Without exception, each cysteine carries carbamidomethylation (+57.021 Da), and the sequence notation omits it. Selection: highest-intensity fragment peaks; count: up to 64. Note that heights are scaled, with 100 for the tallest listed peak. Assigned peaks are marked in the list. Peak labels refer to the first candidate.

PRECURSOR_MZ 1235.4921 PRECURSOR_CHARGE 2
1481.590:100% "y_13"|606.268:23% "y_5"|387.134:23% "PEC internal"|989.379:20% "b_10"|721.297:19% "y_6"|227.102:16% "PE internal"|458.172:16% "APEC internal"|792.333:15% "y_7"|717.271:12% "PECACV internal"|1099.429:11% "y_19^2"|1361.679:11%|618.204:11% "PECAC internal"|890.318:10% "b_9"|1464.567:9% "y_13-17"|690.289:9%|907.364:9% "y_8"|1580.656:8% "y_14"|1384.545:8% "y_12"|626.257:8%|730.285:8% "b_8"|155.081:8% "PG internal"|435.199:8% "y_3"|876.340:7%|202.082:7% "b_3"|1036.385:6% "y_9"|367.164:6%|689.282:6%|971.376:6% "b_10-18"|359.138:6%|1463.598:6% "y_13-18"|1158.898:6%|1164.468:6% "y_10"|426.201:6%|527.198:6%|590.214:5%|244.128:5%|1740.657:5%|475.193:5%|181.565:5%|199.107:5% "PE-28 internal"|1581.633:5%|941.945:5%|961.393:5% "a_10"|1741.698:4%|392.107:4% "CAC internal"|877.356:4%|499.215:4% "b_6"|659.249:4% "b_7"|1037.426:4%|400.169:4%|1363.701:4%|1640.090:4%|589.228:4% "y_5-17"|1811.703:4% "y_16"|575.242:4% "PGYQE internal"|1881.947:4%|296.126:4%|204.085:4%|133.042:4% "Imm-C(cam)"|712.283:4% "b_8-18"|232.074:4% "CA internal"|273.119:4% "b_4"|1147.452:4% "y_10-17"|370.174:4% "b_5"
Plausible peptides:
* SGGAPECACVPGYQEDAN[Deamidated]GNCQK - 0.99
Elemental formula: C97H148N30O40S3
Explained intensity: 75%
Protein match: Mucin-13 (MUC13, Q9H3R2)
Protein positions: 383-405
Organism: Homo sapiens
Measured neutral mass: 2468.970 Da
Order not shown by the fragments: S1-G3, G12-Y13, G19-N20, C21-K23

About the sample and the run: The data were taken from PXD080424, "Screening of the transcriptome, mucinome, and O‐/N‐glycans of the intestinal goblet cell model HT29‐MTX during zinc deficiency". The sample under study is from Homo sapiens. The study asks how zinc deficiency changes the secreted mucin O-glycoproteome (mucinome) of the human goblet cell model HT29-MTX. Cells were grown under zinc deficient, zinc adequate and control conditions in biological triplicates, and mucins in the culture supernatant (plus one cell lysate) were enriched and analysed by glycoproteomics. The digesting enzyme was trypsin. Instrument: Orbitrap Eclipse, HCD.